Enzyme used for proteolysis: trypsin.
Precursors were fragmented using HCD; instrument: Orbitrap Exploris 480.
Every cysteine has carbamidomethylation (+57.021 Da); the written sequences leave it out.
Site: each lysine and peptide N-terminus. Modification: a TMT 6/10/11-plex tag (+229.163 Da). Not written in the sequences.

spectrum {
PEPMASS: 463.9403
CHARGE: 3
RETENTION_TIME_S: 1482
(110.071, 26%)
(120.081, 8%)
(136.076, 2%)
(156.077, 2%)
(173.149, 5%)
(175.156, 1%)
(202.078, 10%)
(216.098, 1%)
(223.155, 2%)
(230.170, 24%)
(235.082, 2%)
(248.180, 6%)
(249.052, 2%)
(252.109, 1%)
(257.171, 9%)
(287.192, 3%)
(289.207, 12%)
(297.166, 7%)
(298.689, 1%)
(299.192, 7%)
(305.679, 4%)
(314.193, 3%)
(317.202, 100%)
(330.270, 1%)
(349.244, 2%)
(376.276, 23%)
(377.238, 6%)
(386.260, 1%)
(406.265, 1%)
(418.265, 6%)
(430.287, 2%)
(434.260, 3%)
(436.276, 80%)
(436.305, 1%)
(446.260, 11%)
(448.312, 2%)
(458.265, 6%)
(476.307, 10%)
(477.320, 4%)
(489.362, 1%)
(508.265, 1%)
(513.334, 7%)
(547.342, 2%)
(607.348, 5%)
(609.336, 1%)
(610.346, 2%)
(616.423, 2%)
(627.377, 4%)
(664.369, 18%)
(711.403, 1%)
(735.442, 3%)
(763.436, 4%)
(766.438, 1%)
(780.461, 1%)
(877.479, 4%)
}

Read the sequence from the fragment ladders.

Precursor m/z = 463.9403, charge = 3+, neutral mass = 1388.799 Da.

Take water plus a proton (19.018) as the start and read the y series from the C-terminus:
y1 376.276: +357.258 = K(+229.16)
y2 513.334: +137.058 = H
y3 627.377: +114.043 = N
Subtracting the last y ion from MH+: 762.43 = a gap, not read here

b series, reading in from the N-terminus, initial value a proton (1.007):
b1 377.238: +376.231 = F with the terminal +229.16
b2 476.307: +99.069 = V
b3 607.348: +131.041 = M
b4 664.369: +57.021 = G
b5 763.436: +99.067 = V
b6 877.479: +114.043 = N
Interval from the last b ion to the full peptide (MH+ less H2O): 494.32 = a gap that may be H + K(+229.16) (this step gives no order)

The matched peptide is FVMGVNHK, calculated mass 1388.800 Da.

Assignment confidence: firm
Marked peaks: immonium H = 110.071, immonium F = 120.081, cleaved tag = 230.170, y2++ = 257.171, y3-NH3++ = 305.679, y3++ = 314.193, a1+ = 349.244, y1+ = 376.276, b1+ = 377.238, a2+ = 448.312, p-NH3+++ = 458.265, b2+ = 476.307, y2+ = 513.334, b3+ = 607.348, y3-NH3+ = 610.346, y3+ = 627.377, b4+ = 664.369, a5+ = 735.442, b5+ = 763.436, y5-NH3+ = 766.438, b6+ = 877.479